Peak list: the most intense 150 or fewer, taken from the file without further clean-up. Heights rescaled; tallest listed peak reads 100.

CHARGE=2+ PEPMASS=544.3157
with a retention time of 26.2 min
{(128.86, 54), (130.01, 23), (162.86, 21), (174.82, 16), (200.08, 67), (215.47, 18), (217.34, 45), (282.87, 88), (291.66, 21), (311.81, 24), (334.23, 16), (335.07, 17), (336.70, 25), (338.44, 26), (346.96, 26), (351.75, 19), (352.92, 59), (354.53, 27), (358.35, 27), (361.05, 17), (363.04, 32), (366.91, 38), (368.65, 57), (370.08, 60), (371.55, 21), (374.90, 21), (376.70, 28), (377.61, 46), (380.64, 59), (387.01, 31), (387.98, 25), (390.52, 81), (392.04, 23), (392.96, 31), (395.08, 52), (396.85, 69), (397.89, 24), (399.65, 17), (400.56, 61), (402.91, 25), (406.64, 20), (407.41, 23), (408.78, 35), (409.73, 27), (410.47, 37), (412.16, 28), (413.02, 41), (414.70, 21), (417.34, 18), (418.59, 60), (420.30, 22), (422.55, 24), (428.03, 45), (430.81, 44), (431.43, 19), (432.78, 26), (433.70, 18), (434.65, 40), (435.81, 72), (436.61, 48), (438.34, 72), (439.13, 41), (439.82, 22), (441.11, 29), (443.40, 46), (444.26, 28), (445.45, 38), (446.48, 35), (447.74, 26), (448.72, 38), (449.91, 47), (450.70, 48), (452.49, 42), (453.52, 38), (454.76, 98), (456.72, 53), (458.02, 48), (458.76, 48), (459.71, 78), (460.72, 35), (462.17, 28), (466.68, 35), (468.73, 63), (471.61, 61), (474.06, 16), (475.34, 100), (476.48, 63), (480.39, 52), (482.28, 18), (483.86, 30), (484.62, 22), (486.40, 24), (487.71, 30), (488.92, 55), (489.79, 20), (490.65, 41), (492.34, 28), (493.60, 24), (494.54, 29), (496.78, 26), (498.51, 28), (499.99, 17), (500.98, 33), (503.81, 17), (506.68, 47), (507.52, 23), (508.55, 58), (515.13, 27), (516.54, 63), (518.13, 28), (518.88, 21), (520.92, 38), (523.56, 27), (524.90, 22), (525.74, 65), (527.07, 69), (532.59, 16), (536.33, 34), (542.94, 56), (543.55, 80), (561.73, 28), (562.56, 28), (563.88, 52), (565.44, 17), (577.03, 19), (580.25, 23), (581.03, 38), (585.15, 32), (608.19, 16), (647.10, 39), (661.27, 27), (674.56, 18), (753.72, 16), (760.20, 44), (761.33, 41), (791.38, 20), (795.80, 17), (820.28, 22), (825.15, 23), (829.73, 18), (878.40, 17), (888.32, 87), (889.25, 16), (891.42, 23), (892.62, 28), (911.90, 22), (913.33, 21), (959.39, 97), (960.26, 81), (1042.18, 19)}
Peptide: KAQLEQSKR
Confidence: high
Calculated mass: 1086.6146 Da
Mass error: +2.1 ppm
Explained intensity: 9%
Backbone bonds with an ion: 6 of 8
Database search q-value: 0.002
From protein: Spectrin beta chain, erythrocytic (SPTB, P11277)
Residues: 630-638
Measured neutral mass: 1086.617 Da
Identified fragments: b(2) (200.08) | b(4) (441.11) | y(8)++ (480.39) | y(4) (518.13) | y(5) (647.10) | y(6) (760.20) | y(7) (888.32) | y(7) isotope (889.25) | b(8) (913.33) | y(8) (959.39)

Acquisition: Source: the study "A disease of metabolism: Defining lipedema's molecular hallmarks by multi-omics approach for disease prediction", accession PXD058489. The sample originates from Homo sapiens. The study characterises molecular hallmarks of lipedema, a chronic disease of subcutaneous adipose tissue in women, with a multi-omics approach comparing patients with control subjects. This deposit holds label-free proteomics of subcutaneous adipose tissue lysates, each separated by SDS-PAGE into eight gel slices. Proteins were digested with trypsin. Instrument: Orbitrap Fusion Lumos. Fragment tolerance: 0.5 m/z.